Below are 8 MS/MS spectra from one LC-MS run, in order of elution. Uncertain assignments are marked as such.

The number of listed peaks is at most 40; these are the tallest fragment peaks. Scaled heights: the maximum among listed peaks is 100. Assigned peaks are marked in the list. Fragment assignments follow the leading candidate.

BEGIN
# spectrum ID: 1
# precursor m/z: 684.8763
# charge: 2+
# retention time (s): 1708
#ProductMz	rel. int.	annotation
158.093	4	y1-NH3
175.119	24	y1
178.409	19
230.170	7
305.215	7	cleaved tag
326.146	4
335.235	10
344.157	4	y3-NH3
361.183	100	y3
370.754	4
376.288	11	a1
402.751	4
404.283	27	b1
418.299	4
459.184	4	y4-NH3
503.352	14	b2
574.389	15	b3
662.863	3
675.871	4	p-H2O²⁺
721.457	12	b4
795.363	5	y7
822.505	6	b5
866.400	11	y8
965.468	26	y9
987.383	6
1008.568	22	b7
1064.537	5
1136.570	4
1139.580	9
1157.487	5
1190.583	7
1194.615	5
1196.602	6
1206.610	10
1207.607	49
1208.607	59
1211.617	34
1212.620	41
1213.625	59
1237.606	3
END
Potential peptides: {"[TMTpro]-VVAFTADGER": "near certain, 99%"}
Chemical formula: C54[13C]7H98N14[15N]2O19
Explained intensity: 45%
Bonds covered: 7 of 9
Species: Homo sapiens
Order not fixed by the main ion series: A6-D7, G8-E9

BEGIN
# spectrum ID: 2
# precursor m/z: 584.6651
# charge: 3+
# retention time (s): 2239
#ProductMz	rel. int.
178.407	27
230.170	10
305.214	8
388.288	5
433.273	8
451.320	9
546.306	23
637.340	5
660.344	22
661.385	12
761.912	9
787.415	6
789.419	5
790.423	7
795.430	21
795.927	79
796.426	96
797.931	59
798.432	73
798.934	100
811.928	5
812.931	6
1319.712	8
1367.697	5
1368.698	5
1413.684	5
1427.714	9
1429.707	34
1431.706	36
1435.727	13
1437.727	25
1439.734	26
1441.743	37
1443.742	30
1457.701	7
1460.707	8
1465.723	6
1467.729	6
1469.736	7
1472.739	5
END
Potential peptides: unassigned

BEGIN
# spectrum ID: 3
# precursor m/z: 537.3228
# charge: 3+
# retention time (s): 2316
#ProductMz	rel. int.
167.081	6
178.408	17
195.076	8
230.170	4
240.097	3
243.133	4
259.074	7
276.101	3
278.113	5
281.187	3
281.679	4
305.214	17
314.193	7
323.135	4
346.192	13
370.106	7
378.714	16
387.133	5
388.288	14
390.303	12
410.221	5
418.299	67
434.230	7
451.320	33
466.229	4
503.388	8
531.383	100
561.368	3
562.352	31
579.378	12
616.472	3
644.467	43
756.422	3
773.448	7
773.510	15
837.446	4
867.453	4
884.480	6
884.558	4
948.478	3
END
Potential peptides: no peptide assigned

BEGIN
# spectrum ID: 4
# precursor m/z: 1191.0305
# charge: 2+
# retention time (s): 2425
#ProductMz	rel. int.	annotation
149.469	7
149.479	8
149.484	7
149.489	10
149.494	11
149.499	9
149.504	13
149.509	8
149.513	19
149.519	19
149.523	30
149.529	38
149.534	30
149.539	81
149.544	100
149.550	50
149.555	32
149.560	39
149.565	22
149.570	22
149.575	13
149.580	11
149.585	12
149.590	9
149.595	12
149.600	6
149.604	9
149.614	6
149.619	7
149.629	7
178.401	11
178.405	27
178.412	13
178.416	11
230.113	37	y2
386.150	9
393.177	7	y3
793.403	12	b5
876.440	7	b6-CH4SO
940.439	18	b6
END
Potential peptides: {"[TMTpro]-SSAQDM[Oxidation]PC[Carbamidomethyl]QIC[Carbamidomethyl]YLNYPN": "likely, 70%"}

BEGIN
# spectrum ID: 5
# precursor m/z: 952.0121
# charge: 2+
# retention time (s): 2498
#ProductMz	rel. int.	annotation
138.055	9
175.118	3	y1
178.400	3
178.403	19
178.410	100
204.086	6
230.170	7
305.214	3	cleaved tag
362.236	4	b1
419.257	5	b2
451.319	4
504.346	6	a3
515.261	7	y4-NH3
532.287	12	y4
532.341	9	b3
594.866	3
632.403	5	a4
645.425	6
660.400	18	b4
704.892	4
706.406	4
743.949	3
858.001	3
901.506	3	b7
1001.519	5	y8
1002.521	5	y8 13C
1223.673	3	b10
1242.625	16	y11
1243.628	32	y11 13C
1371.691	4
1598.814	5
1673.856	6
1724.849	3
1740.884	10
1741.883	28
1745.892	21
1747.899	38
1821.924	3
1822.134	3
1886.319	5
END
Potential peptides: {"[TMTpro]-GGLQPSGPPQFPPYR with an M+1 precursor": "near certain, 99%"}
Chemical formula: C82[13C]7H133N21[15N]2O23
Explained intensity: 31%
Bonds covered: 8 of 14
Species: Homo sapiens
Order not fixed by the main ion series: P5-G7, P8-Q10, P12-Y14

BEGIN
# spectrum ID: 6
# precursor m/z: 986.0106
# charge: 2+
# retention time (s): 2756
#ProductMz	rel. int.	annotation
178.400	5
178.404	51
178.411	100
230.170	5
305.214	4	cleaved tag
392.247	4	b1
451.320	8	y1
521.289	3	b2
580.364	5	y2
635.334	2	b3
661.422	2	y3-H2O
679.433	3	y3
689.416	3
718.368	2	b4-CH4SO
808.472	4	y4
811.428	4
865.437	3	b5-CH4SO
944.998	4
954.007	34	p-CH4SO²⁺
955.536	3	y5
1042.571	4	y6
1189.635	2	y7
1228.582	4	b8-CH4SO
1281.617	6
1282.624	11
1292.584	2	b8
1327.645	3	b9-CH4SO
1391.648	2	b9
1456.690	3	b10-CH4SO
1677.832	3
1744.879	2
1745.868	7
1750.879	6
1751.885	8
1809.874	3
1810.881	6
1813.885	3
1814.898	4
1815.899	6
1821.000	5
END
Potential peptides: {"[TMTpro]-SENM[Oxidation]FSFEVEK[TMTpro]": "very likely, 90%"}
Chemical formula: C75[13C]14H137N15[15N]4O28S
Explained intensity: 29%
Bonds covered: 10 of 10
Species: Homo sapiens
Order not fixed by the main ion series: none

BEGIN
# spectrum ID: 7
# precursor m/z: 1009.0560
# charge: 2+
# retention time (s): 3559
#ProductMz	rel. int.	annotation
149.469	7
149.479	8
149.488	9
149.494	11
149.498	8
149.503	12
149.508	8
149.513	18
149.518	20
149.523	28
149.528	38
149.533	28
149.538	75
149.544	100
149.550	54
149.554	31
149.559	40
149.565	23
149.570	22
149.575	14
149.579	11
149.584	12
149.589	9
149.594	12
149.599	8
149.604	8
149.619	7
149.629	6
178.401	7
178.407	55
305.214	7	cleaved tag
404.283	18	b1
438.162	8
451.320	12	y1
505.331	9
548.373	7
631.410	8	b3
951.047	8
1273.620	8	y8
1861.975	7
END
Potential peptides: {"[TMTpro]-VINLNDN[Deamidated]TFTEK[TMTpro]": "long shot, 20%", "[TMTpro]-VINLN[Deamidated]DNTFTEK[TMTpro]": "long shot, 15%"}
These differ only in where the modification sits.

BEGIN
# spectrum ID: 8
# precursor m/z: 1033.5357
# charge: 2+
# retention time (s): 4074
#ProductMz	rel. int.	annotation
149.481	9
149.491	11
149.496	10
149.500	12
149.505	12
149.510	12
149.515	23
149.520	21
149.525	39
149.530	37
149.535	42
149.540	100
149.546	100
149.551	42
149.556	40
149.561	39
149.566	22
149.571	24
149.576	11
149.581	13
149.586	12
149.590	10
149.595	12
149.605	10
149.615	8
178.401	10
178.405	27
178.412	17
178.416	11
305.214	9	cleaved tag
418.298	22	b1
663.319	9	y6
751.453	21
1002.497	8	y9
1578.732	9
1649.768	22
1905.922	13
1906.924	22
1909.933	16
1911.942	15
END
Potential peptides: {"[TMTpro]-IASSWGGTPIEAWSSGR": "toss-up, 60%"}

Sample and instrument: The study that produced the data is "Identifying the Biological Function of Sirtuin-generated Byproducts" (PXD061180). Species sampled: Homo sapiens. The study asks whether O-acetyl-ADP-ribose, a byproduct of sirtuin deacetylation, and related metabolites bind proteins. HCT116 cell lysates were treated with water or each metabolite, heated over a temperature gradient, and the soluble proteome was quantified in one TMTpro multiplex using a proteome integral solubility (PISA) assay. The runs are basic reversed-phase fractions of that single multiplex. Experimental condition: strain: HCT116; material: cell lysate; extract: soluble fraction after 48-58 °C heat gradient; multiplexed treatments: water control, O-acetyl-ADP-ribose, ADP-ribose, nicotinamide, NAD, AMP (1 mM each). The sample was digested using trypsin. Run on Orbitrap Fusion Lumos, fragmented with HCD.